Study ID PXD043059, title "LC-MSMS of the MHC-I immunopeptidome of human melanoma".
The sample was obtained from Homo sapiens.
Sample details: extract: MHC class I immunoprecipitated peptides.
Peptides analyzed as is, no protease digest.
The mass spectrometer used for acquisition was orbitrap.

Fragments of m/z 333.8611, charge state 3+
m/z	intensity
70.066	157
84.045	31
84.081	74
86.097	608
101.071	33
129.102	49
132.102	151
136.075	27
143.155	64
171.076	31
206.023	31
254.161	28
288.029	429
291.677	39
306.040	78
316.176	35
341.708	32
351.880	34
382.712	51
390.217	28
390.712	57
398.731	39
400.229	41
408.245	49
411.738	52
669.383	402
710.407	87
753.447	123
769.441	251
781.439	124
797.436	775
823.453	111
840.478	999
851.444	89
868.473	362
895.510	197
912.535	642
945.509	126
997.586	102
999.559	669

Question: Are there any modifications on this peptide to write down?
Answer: Negative.

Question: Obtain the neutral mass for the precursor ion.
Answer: 998.561 Da; that is (m/z − 1.00728) times 3.

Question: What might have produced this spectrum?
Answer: {"SPRTARQAL": 0.99}

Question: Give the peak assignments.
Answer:
70.066  imm P
84.045  imm Q-NH3
86.097  imm L/I
101.071  imm Q
132.102  y1
254.161  internal PR
390.217  b7-H2O 2+
390.712  b7-NH3 2+
408.245  y7 2+
669.383  b6
710.407  internal PRTARQ
769.441  a7
797.436  b7
840.478  a8
851.444  b8-NH3
868.473  b8
895.510  y8-NH3
912.535  y8

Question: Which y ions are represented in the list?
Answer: y1, y7 and y8.

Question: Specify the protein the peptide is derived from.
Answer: UDP-N-acetylhexosamine pyrophosphorylase-like protein 1 (UAP1L1, Q3KQV9), residues 419 to 427.

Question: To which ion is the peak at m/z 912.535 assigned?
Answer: That peak, m/z 912.535, is y8: the last 8 residues (PRTARQAL), charge 1+.